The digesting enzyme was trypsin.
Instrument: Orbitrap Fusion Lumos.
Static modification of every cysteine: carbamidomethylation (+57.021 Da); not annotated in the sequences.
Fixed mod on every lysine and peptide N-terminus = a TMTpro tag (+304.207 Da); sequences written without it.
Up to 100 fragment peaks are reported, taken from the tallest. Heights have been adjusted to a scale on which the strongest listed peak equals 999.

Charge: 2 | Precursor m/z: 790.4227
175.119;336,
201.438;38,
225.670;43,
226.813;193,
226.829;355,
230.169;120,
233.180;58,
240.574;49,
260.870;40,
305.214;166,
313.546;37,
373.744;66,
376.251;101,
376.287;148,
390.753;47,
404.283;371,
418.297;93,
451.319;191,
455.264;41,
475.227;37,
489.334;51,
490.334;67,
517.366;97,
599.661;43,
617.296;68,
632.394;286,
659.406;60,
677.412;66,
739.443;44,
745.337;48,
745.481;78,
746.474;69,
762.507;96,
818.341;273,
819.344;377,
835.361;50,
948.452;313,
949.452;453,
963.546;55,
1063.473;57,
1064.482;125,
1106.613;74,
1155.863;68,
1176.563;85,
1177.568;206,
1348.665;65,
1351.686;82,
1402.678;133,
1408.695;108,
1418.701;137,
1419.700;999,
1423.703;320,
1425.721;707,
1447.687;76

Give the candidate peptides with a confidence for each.
VIDIW[Dioxidation]AAANDR (good, 90%)

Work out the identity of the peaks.
175.119 [y1] | 305.214 [whole tag] | 376.287 [a1] | 404.283 [b1] | 475.227 [y4] | 517.366 [b2] | 617.296 [y6] | 632.394 [b3] | 745.481 [b4] | 818.341 [y7-NH3] | 835.361 [y7] | 948.452 [y8] | 963.546 [b5] | 1063.473 [y9] | 1176.563 [y10]

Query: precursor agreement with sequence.
m/z calculated: 790.4236. Resulting error: -1.1 ppm.

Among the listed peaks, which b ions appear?
b1, b2, b3, b4 and b5.

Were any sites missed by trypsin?
There are none.